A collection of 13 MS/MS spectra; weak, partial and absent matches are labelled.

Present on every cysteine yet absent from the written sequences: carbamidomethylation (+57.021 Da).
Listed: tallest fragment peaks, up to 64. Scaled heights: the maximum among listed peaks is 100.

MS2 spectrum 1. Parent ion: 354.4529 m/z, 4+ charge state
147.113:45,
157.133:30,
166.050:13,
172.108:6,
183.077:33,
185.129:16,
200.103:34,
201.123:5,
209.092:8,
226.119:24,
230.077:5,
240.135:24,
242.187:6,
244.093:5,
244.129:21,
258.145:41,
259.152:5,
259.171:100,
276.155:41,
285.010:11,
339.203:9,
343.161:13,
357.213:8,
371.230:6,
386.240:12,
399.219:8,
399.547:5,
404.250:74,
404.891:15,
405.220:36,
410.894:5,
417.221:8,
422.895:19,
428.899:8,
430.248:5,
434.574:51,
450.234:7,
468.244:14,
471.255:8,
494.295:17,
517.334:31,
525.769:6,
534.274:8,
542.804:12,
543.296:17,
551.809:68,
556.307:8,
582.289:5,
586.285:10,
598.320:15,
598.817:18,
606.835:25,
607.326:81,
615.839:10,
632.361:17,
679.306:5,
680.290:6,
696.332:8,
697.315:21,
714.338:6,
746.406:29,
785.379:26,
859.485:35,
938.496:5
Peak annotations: 147.113 y1 +K | 276.155 y2 +E | 404.250 y3 +K | 517.334 y4 +I | 259.171 y4(2+) | 632.361 y5 +D | 746.406 y6 +N | 859.485 y7 +L | 430.248 y7(2+) | 494.295 y8(2+) +K | 551.809 y9(2+) +D | 615.839 y10(2+) +Q | 410.894 y10(3+) | 434.574 y11(3+) +A | 185.129 b2 +IA | 556.307 b5 +QDK | 258.145 y2-18 | 386.240 y3-18 | 542.804 y9-18(2+) | 543.296 y9-17(2+) | 606.835 y10-18(2+) | 607.326 y10-17(2+) | 157.133 a2 | 172.108 internal AQ-28 | 200.103 internal AQ | 230.077 internal ND | 242.187 internal KL | 244.093 internal QD | 244.129 internal DK | 343.161 internal LND | 357.213 internal DKL | 371.230 internal IKE | 471.255 internal DKLN
First choice: IAQDKLNDIKEK (secure, 99%)
Calculated monoisotopic mass: 1413.7827 Da
Precursor error: -0.2 ppm
Protein match: DNA repair protein RAD50 (RAD50, Q92878)
Protein positions: 939-950
Taxon: Homo sapiens

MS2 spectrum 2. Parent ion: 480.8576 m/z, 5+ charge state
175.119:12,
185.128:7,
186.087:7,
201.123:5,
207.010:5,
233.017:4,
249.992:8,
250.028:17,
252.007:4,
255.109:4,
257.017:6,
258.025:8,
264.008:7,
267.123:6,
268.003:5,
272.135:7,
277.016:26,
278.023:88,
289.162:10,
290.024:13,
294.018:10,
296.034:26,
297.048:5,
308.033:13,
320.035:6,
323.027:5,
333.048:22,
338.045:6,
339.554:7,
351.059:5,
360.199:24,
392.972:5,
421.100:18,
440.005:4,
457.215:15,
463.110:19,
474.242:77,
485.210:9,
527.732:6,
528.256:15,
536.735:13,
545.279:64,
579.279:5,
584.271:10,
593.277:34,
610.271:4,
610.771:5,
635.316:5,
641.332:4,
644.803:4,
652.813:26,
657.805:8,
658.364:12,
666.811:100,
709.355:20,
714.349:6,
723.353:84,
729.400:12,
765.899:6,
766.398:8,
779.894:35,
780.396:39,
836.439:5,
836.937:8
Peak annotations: 175.119 y1 +R | 289.162 y2 +N | 360.199 y3 +A | 474.242 y4 +N | 545.279 y5 +A | 658.364 y6 +L | 729.400 y7 +A | 201.123 b2 +IS | 536.735 b9(2+) | 593.277 b10(2+) +L | 666.811 b11(2+) +F | 723.353 b12(2+) +I | 779.894 b13(2+) +I | 836.439 b14(2+) +L | 272.135 y2-17 | 457.215 y4-17 | 528.256 y5-17 | 641.332 y6-17 | 527.732 b9-18(2+) | 584.271 b10-18(2+) | 657.805 b11-18(2+) | 714.349 b12-18(2+) | 185.128 internal LA | 186.087 internal AN | 780.396 b13(2+) M+1 | 836.937 b14(2+) M+1
First choice: ISM[+15.9949]DHPHHTLFIILALANANR (secure, 98%)
Calculated monoisotopic mass: 2399.2532 Da
Precursor error: -0.7 ppm
Protein match: Serine-protein kinase ATM (ATM, Q13315)
Protein positions: 2548-2568
Taxon: Homo sapiens

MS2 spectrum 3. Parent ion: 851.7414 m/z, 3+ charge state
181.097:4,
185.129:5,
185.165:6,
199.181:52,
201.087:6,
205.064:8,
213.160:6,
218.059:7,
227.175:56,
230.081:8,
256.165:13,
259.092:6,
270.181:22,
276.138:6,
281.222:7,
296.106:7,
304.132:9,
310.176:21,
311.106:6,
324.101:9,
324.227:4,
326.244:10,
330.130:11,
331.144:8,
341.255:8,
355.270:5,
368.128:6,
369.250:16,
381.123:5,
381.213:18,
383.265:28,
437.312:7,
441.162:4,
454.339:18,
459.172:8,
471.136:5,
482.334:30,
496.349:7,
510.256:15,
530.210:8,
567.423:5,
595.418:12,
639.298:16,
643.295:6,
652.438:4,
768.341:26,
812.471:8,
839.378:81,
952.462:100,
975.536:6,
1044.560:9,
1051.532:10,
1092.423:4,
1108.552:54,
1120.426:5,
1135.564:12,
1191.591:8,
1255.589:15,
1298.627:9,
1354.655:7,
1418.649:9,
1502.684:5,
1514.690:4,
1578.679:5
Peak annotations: 310.176 y2 +YK | 381.213 y3 +A | 510.256 y4 +E | 639.298 y5 +E | 768.341 y6 +E | 839.378 y7 +A | 952.462 y8 +I | 1051.532 y9 +V | 1108.552 y10 +G | 1255.589 y11 +M[+15.9949] | 1418.649 y12 +Y | 1578.679 y13 +C | 227.175 b2 +LL | 326.244 b3 +V | 383.265 b4 +G | 482.334 b5 +V | 595.418 b6 +L | 652.438 b7 +G | 812.471 b8 +C | 975.536 b9 +Y | 1135.564 b10 +C | 1298.627 b11 +Y | 1502.684 b13 +M[+15.9949]G | 1191.591 y11-64 | 1354.655 y12-64 | 1514.690 y13-64 | 199.181 a2 | 355.270 a4 | 454.339 a5 | 567.423 a6 | 185.129 internal IA | 185.165 internal LV-28 | 201.087 internal AE | 205.064 internal M[+15.9949]G | 213.160 internal LV | 218.059 internal GC | 256.165 internal VGV | 259.092 internal EE | 270.181 internal LVG | 296.106 internal CY-28 | 304.132 internal M[+15.9949]GV | 311.106 internal YM[+15.9949] | 324.101 internal CY | 330.130 internal AEE | 331.144 internal LGC | 368.128 internal YM[+15.9949]G | 369.250 internal LVGV | 381.123 internal GCY | 459.172 internal AEEE | 471.136 internal CYM[+15.9949]
First choice: LLVGVLGCYCYM[+15.9949]GVIAEEEAYK (secure, 99%)
Calculated monoisotopic mass: 2552.2001 Da
Precursor error: +0.9 ppm
Protein match: Serine-protein kinase ATM (ATM, Q13315)
Protein positions: 721-742
Taxon: Homo sapiens

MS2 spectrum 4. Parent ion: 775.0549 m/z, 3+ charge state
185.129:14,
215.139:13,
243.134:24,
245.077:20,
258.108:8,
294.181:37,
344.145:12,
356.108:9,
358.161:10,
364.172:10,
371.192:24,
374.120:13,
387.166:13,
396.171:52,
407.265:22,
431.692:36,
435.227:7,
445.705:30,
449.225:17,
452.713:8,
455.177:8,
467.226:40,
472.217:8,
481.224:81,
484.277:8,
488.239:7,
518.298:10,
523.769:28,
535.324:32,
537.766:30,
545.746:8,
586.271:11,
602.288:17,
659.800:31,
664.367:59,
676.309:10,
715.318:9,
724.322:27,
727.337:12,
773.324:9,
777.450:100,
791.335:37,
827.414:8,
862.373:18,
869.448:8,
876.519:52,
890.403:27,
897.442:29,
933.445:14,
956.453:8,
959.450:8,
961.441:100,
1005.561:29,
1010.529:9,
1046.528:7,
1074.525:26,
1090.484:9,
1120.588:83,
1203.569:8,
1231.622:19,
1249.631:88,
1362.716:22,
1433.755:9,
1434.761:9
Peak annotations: 294.181 y2 +FK | 407.265 y3 +L | 535.324 y4 +Q | 664.367 y5 +E | 777.450 y6 +L | 876.519 y7 +V | 1005.561 y8 +E | 1120.588 y9 +D | 1249.631 y10 +E | 1362.716 y11 +I | 1433.755 y12 +A | 676.309 b5 | 791.335 b6 +D | 396.171 b6(2+) | 890.403 b7 +V | 445.705 b7(2+) | 961.441 b8 +A | 481.224 b8(2+) | 1074.525 b9 +I | 537.766 b9(2+) | 1203.569 b10 +E | 602.288 b10(2+) | 659.800 b11(2+) +D | 724.322 b12(2+) +E | 518.298 y4-17 | 1231.622 y10-18 | 727.337 b6-64 | 773.324 b6-18 | 387.166 b6-18(2+) | 897.442 b8-64 | 472.217 b8-18(2+) | 1010.529 b9-64 | 715.318 b12-18(2+) | 933.445 a8 | 1046.528 a9 | 185.129 internal AI | 215.139 internal IE-28 | 243.134 internal IE | 245.077 internal ED | 258.108 internal EQ | 344.145 internal DEV | 356.108 internal EDE-18 | 358.161 internal IED | 371.192 internal LEQ | 374.120 internal EDE | 484.277 internal LEQL | 1434.761 y12 M+1
First choice: KREM[+15.9949]DDVAIEDEVLEQLFK (secure, 99%)
Calculated monoisotopic mass: 2322.1413 Da
Precursor error: +0.7 ppm
Protein match: Nibrin (NBN, O60934)
Protein positions: 550-568
Taxon: Homo sapiens

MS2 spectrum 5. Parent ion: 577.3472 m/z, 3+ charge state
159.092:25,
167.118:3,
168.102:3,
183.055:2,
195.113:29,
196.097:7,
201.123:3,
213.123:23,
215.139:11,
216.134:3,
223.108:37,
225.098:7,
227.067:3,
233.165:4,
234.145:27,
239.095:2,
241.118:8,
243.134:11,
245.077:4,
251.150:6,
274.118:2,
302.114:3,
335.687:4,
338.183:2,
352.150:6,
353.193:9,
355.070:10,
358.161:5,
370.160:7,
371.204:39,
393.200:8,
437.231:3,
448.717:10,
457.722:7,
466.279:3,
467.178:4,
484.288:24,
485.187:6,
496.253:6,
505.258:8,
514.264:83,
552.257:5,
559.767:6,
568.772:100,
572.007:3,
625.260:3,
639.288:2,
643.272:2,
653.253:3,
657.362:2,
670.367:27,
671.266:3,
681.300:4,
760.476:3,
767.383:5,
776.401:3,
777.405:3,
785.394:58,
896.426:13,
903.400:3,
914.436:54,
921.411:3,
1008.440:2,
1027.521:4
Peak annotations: 760.476 y6 | 657.362 b6 | 241.118 b2-17
First choice: KEQSLALSILKQMIK (uncertain, 60%)

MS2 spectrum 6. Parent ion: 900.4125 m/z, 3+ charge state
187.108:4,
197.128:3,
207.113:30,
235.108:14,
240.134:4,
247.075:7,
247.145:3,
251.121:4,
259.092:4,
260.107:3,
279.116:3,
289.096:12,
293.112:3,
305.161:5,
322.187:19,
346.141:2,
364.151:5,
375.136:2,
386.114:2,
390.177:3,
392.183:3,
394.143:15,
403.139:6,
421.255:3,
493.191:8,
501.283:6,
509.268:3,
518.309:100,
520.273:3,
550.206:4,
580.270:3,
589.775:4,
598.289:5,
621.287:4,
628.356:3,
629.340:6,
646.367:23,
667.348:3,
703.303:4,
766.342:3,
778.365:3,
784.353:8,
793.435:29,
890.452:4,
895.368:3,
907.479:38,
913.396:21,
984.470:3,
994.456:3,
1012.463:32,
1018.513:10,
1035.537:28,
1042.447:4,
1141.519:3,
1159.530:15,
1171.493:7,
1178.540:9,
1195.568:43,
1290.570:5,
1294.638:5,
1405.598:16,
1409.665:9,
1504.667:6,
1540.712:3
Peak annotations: 322.187 y2 +FR | 421.255 y3 +V | 518.309 y4 +P | 646.367 y5 +Q | 793.435 y6 +F | 907.479 y7 +N | 1035.537 y8 +Q | 1195.568 y9 +C | 598.289 y9(2+) | 1294.638 y10 +V | 1409.665 y11 +D | 1540.712 y12 +M | 235.108 b2 +SF | 364.151 b3 +E | 493.191 b4 +E | 621.287 b5 +K | 784.353 b6 +Y | 913.396 b7 +E | 1012.463 b8 +V | 1159.530 b9 +F | 580.270 b9(2+) | 1290.570 b10 +M | 1405.598 b11 +D | 703.303 b11(2+) | 1504.667 b12 +V | 305.161 y2-17 | 501.283 y4-17 | 629.340 y5-17 | 890.452 y7-17 | 1018.513 y8-17 | 1178.540 y9-17 | 589.775 y9-17(2+) | 346.141 b3-18 | 766.342 b6-18 | 994.456 b8-18 | 1141.519 b9-18 | 207.113 a2 | 984.470 a8 | 197.128 internal PV | 247.075 internal MD | 247.145 internal VF | 251.121 internal FM-28 | 259.092 internal EE | 260.107 internal VC | 279.116 internal FM | 289.096 internal CQ | 293.112 internal YE | 375.136 internal DVC | 390.177 internal QNF | 392.183 internal YEV | 394.143 internal FMD | 403.139 internal CQN | 520.273 internal KYEV | 550.206 internal CQNF
First choice: SFEEKYEVFMDVCQNFQPVFR (secure, 99%)
Calculated monoisotopic mass: 2698.2196 Da
Precursor error: -1.5 ppm
Protein match: Serine-protein kinase ATM (ATM, Q13315)
Protein positions: 2812-2832
Taxon: Homo sapiens

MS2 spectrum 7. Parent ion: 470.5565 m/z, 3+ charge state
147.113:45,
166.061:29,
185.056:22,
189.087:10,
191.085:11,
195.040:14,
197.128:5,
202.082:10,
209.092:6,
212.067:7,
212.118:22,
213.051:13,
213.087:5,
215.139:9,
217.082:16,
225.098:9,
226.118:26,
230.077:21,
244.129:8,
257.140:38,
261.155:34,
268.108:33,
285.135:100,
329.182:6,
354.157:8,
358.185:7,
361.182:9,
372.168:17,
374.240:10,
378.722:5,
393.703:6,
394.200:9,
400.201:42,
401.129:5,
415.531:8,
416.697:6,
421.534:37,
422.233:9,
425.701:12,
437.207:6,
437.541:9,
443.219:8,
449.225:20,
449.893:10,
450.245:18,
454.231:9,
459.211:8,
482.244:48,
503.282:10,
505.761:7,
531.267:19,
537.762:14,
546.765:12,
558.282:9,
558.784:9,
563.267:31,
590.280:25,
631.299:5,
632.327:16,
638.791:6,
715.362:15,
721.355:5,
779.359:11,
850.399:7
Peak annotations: 147.113 y1 +K | 261.155 y2 +N | 374.240 y3 +I | 503.282 y4 +E | 632.327 y5 +E | 779.359 y6 +M[+15.9949] | 454.231 y7(2+) +K | 563.267 y9(2+) +SM | 421.534 y10(3+) +H | 285.135 b2 +FH | 372.168 b3 +S | 631.299 b5 +MK | 244.129 y2-17 | 715.362 y6-64 | 422.233 y7-64(2+) | 531.267 y9-64(2+) | 354.157 b3-18 | 257.140 a2 | 449.225 precursor-64(3+)
First choice: FHSMKM[+15.9949]EEINK (secure, 99%)
Calculated monoisotopic mass: 1408.6479 Da
Precursor error: -0.2 ppm
Protein match: DNA repair protein RAD50 (RAD50, Q92878)
Protein positions: 1135-1145
Taxon: Homo sapiens

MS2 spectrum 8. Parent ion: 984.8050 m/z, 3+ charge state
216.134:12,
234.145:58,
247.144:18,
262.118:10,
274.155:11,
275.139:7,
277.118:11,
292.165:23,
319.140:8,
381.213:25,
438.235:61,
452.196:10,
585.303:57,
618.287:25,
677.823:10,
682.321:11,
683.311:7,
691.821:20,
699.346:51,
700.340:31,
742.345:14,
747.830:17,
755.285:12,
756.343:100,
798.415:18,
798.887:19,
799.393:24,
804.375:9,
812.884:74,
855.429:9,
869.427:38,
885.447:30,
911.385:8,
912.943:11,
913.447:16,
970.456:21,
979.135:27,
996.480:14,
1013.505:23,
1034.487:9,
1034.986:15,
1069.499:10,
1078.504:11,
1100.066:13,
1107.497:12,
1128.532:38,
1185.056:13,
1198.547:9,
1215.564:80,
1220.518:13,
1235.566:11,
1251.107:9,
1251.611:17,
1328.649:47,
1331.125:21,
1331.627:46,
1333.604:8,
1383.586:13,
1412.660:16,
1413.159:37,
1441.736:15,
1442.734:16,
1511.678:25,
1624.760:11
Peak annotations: 234.145 y2 +SK | 381.213 y3 +F | 438.235 y4 +G | 585.303 y5 +F | 699.346 y6 +N | 798.415 y7 +V | 885.447 y8 +S | 1013.505 y9 +Q | 1128.532 y10 +D | 1215.564 y11 +S | 1328.649 y12 +L | 1441.736 y13 +I | 1251.107 y22(2+) | 1331.125 y23(2+) +C | 1412.660 y24(2+) +Y | 292.165 b2 +KY | 452.196 b3 +C | 755.285 b6 +MGD | 911.385 b7 +R | 1107.497 b9 +PV | 1235.566 b10 +Q | 618.287 b10(2+) | 691.821 b11(2+) +F | 1511.678 b12 +E | 756.343 b12(2+) | 1624.760 b13 +I | 812.884 b13(2+) | 869.427 b14(2+) +L | 912.943 b15(2+) +S | 970.456 b16(2+) +D | 1034.487 b17(2+) +Q | 216.134 y2-18 | 682.321 y6-17 | 996.480 y9-17 | 1198.547 y11-17 | 274.155 b2-18 | 275.139 b2-17 | 683.311 b11-17(2+) | 747.830 b12-17(2+) | 804.375 b13-17(2+) | 979.135 precursor-17(3+) | 262.118 internal NF | 277.118 internal FE | 319.140 internal NFG | 913.447 b15(2+) M+1 | 1034.986 b17(2+) M+1 | 1251.611 y22(2+) M+1 | 1331.627 y23(2+) M+1 | 1413.159 y24(2+) M+1 | 1442.734 y13 M+1
First choice: KYCMGDRPVQFEILSDQSVNFGFSK (secure, 99%)
Calculated monoisotopic mass: 2951.3946 Da
Precursor error: -0.5 ppm
Protein match: Double-strand break repair protein MRE11 (MRE11, P49959)
Protein positions: 81-105
Taxon: Homo sapiens

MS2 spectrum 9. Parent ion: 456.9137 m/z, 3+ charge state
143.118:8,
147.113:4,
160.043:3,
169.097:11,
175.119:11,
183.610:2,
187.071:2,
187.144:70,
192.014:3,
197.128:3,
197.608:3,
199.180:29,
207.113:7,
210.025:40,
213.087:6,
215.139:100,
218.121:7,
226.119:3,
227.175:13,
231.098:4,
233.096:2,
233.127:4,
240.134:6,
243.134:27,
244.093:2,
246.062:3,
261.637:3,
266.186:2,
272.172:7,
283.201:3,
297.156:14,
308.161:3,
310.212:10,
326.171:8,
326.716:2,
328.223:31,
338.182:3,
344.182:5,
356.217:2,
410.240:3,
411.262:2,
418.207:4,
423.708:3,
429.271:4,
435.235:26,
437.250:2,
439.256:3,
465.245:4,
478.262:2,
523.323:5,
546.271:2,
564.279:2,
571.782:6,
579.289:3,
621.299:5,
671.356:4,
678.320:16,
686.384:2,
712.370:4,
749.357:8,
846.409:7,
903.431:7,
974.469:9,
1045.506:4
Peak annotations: 175.119 y1 +R | 338.182 y2 +Y | 435.235 y3 +P | 218.121 y3(2+) | 564.279 y4 +E | 621.299 y5 +G | 678.320 y6 +G | 749.357 y7 +A | 846.409 y8 +P | 423.708 y8(2+) | 903.431 y9 +G | 974.469 y10 +A | 1045.506 y11 +A | 571.782 y12(2+) +P | 227.175 b2 +LL | 523.323 b6 | 418.207 y3-17 | 546.271 y4-18 | 199.180 a2 | 226.119 internal AGP | 240.134 internal PAA | 244.093 internal GGE | 297.156 internal PAAG | 465.245 internal PAAGPA
First choice: LLPAAGPAGGEPYR (secure, 99%)
Calculated monoisotopic mass: 1367.7197 Da
Precursor error: -0.3 ppm
Protein match: Nibrin (NBN, O60934)
Protein positions: 4-17
Taxon: Homo sapiens

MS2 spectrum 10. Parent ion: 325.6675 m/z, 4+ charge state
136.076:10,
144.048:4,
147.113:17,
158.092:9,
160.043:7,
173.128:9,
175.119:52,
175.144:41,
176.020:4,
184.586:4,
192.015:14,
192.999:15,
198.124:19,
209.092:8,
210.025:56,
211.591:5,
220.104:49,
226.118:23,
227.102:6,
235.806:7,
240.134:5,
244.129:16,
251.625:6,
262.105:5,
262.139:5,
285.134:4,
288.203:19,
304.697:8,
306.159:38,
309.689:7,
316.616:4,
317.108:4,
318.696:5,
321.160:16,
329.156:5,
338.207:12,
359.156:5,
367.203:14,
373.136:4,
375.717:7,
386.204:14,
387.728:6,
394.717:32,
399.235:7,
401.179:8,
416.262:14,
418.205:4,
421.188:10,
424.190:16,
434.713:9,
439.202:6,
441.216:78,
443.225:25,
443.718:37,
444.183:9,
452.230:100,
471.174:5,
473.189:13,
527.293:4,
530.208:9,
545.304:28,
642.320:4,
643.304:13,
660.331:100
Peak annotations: 175.119 y1 +R | 306.159 y2 +M | 421.188 y3 +D | 318.696 b5(2+) | 375.717 b6(2+) +N | 158.092 y1-17 | 309.689 b5-18(2+)
First choice: HKEKINEDMR (probable, 85%); SESPKEPEQLR (outside chance, 5%)
Calculated monoisotopic mass: 1298.6401 Da
Precursor error: +0.6 ppm
Protein match: DNA repair protein RAD50 (RAD50, Q92878)
Protein positions: 993-1002
Taxon: Homo sapiens

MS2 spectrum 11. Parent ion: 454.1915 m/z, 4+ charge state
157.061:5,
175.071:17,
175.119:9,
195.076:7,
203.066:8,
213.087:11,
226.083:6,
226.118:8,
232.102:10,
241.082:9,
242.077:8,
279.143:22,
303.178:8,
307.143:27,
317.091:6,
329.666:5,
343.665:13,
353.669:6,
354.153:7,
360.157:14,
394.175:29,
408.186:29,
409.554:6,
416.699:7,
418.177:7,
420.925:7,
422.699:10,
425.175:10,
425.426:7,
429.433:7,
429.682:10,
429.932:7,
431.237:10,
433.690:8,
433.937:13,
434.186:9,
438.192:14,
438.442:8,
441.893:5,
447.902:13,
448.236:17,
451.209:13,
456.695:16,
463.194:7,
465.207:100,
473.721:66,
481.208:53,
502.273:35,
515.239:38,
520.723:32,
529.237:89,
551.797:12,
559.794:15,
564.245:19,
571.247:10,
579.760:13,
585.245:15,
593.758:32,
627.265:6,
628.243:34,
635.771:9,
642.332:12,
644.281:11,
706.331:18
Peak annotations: 307.143 y2 +CK | 394.175 y3 +S | 481.208 y4 +S | 628.243 y5 +M[+15.9949] | 279.143 b4(2+) | 343.665 b5(2+) +E | 408.186 b6(2+) +E | 465.207 b7(2+) +N | 529.237 b8(2+) +Q | 593.758 b9(2+) +E | 463.194 y4-18 | 232.102 y4-18(2+) | 564.245 y5-64 | 456.695 b7-17(2+) | 520.723 b8-17(2+) | 585.245 b9-17(2+) | 438.192 precursor-64(4+) | 157.061 internal SS-18 | 175.071 internal SS | 438.442 precursor-64(4+) M+1
First choice: RERDEENQEM[+15.9949]SSCK (secure, 99%)
Calculated monoisotopic mass: 1812.7367 Da
Precursor error: +0.1 ppm
Protein match: Nibrin (NBN, O60934)
Protein positions: 466-479
Taxon: Homo sapiens

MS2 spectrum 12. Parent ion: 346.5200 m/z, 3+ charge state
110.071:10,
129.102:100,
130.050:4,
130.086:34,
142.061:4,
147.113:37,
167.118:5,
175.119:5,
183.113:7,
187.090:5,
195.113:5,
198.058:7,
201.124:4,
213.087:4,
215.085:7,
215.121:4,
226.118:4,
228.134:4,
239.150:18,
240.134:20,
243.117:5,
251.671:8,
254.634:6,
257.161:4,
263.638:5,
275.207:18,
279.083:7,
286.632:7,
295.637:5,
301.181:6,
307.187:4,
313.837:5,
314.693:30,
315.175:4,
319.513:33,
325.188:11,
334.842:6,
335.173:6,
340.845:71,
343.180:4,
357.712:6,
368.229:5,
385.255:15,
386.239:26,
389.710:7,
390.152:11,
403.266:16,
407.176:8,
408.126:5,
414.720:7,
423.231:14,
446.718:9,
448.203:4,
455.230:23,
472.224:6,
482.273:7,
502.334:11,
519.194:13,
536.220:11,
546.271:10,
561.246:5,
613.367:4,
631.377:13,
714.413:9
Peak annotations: 147.113 y1 +K | 275.207 y2 +K | 403.266 y3 +Q | 502.334 y4 +V | 251.671 y4(2+) | 631.377 y5 +E | 389.710 y6(2+) +M[+15.9949] | 455.230 y7(2+) +M | 407.176 b3 +KMM[+15.9949] | 536.220 b4 +E | 129.102 y1-18 | 130.086 y1-17 | 385.255 y3-18 | 386.239 y3-17 | 613.367 y5-18 | 307.187 y5-18(2+) | 714.413 y6-64 | 357.712 y6-64(2+) | 423.231 y7-64(2+) | 446.718 y7-17(2+) | 243.117 b2-17 | 343.180 b3-64 | 390.152 b3-17 | 472.224 b4-64 | 519.194 b4-17 | 325.188 precursor-64(3+) | 340.845 precursor-17(3+) | 228.134 internal VQ | 257.161 internal QK | 279.083 internal MM[+15.9949] | 408.126 internal MM[+15.9949]E
First choice: KMM[+15.9949]EVQKK (secure, 99%)
Calculated monoisotopic mass: 1036.5409 Da
Precursor error: -2.6 ppm
Protein match: Serine-protein kinase ATM (ATM, Q13315)
Protein positions: 2804-2811
Taxon: Homo sapiens

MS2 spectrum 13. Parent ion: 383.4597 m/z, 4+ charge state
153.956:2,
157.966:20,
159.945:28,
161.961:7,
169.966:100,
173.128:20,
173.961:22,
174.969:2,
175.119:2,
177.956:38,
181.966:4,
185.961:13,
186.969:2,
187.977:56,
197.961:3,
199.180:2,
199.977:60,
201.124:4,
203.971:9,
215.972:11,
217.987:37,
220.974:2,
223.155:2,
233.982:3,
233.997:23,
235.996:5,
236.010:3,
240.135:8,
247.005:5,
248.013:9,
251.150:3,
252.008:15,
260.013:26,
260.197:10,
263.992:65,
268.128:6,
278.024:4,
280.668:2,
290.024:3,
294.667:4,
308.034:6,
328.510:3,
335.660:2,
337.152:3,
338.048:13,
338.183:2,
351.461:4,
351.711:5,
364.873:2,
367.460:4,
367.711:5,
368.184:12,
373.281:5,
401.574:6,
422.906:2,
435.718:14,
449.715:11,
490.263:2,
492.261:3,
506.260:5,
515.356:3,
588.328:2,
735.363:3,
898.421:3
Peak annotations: 260.197 y2 +LK | 373.281 y3 +L | 201.124 b2 +SL | 338.183 b3 +H | 588.328 b5 +LH | 294.667 b5(2+) | 735.363 b6 +M[+15.9949] | 368.184 b6(2+) | 898.421 b7 +Y | 449.715 b7(2+) | 506.260 b8(2+) +L | 173.128 a2 | 367.460 precursor-64(4+) | 367.711 precursor-64(4+) M+1
First choice: SLHLHM[+15.9949]YLM[+15.9949]LLK (probable, 90%)
Calculated monoisotopic mass: 1529.8098 Da
Precursor error: -0.1 ppm
Protein match: Serine-protein kinase ATM (ATM, Q13315)
Protein positions: 941-952
Taxon: Homo sapiens

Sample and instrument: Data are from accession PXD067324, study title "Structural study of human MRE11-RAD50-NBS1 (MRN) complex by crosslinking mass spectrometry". This one is from Homo sapiens. MRN (Expi293F) with 80 bp dsDNA, ATP and ATM crosslinked with BS3, SDS-PAGE, in-gel trypsin digestion, C18 StageTips; EASY-nLC 1200 55 cm C18 column, Orbitrap Exploris 480 DDA top10, stepped HCD; xiSEARCH crosslink search. Protease for the digest: trypsin. Measurements were performed with Orbitrap Exploris 480 as the instrument. The peak lists were processed by MaxQuant, which moves fragments of known charge to their 1+ m/z.